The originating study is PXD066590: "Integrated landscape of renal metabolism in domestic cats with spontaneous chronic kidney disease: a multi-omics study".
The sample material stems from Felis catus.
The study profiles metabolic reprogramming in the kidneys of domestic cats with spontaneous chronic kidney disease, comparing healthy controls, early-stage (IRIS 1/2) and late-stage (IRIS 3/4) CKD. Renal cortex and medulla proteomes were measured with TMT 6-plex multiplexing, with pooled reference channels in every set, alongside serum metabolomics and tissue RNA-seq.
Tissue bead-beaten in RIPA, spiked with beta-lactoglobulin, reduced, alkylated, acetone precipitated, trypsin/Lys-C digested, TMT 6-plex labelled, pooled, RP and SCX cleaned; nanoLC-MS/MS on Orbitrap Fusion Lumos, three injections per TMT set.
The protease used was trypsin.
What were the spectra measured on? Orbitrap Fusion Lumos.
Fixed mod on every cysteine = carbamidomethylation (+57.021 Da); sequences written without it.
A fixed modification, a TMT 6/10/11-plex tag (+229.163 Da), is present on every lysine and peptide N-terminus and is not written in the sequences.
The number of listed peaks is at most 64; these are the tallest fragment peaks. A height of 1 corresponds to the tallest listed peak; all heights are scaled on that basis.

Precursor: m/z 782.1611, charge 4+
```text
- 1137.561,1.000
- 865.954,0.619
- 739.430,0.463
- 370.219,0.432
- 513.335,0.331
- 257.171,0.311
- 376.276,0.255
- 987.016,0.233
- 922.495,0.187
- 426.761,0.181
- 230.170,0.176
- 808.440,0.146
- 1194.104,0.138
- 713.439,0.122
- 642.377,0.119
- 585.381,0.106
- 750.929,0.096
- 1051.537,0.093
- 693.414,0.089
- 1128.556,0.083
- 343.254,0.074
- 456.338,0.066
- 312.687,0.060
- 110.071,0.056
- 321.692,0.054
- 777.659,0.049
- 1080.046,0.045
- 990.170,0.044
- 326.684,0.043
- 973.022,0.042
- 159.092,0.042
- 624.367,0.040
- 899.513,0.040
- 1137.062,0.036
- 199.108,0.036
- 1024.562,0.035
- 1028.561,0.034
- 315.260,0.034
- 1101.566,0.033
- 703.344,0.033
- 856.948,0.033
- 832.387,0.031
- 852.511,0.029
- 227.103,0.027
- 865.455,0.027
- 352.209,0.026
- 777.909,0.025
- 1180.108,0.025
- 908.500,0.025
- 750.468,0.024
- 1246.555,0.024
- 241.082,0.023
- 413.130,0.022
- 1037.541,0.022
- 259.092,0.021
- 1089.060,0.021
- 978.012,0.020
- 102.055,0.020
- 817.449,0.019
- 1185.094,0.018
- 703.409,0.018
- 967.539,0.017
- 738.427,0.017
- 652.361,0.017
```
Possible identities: {"LLEQWEKDDDIEEGDLPEHK": "very strong, 99%"}
Modified residues: only the fixed ones
Molecular formula: C130[13C]12H220N29[15N]3O46
Theoretical neutral mass: 3124.6173 Da
Precursor mass error: -0.6 ppm
Bond coverage: 19 of 19
Organism: Felis catus
Precursor neutral mass: 3124.615 Da
Residues whose order the peaks leave open: none
Peak identities: 376.276 y(1)+, 513.335 y(2)+, 257.171 y(2)++, 642.377 y(3)+, 321.692 y(3)++, 739.430 y(4)+, 370.219 y(4)++, 852.511 y(5)+, 426.761 y(5)++, 967.539 y(6)+, 1024.562 y(7)+, 343.254 b(1)+, 456.338 b(2)+, 585.381 b(3)+, 713.439 b(4)+, 899.513 b(5)+, 1028.561 b(6)+, 693.414 b(7)++, 750.929 b(8)++, 808.440 b(9)++, 865.954 b(10)++, 922.495 b(11)++, 987.016 b(12)++, 1051.537 b(13)++, 1080.046 b(14)++, 1137.561 b(15)++, 1194.104 b(16)++, 624.367 y(3)-H2O+, 312.687 y(3)-H2O++, 856.948 b(10)-H2O++, 978.012 b(12)-H2O++, 1128.556 b(15)-H2O++, 1185.094 b(16)-H2O++, 315.260 a(1)+, 777.659 precursor-H2O++++, 777.909 precursor-NH3++++, 199.108 PE-CO internal, 227.103 PE internal, 241.082 EE-H2O internal, 259.092 EE internal, 703.344 KDDD internal, 102.055 imm E, 110.071 imm H, 159.092 imm W, 230.170 cleaved tag